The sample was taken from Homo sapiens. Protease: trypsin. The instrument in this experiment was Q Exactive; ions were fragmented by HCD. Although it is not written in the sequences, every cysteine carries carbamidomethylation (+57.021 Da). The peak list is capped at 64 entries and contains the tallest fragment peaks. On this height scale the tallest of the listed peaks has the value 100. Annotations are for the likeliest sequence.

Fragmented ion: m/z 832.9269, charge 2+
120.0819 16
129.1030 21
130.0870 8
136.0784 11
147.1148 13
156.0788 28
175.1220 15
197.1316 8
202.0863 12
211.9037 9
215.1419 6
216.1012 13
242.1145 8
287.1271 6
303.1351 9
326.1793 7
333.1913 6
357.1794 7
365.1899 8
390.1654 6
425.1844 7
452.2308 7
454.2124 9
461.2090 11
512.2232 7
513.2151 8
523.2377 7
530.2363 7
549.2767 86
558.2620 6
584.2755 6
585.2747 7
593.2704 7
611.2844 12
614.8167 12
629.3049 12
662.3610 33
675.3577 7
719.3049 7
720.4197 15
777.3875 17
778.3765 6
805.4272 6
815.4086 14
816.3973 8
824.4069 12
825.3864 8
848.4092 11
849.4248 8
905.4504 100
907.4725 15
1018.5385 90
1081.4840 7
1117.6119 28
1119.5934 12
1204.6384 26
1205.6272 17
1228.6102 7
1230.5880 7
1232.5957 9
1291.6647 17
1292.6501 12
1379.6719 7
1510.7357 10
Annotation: y1 +K (147.1148) | y3 +SM (365.1899) | y5 +PS (549.2767) | y6 +L (662.3610) | y7 +D (777.3875) | y9 +GA (905.4504) | y10 +L (1018.5385) | y11 +V (1117.6119) | y12 +S (1204.6384) | y13 +S (1291.6647) | b5 (461.2090) | y1-H2O (129.1030) | y1-NH3 (130.0870) | b3-H2O (242.1145) | b7-H2O (629.3049) | precursor-NH3^2+ (824.4069) | NS internal (202.0863) | TN internal (216.1012) | STN internal (303.1351) | LGAD internal (357.1794) | STNS internal (390.1654)
Sequence: ASTNSSVLGADLPSSMK (confidence 99%)
Mods: none; Calculated monoisotopic mass: 1663.8087 Da; Precursor error: +18.3 ppm; From protein: Treacle protein (TCOF1, Q13428); Position in protein: 106-122; Peptide ends: one end was not made by the enzyme; Residues the ladder does not order: A1-N4, G9-A10, P13-S14, S15-M16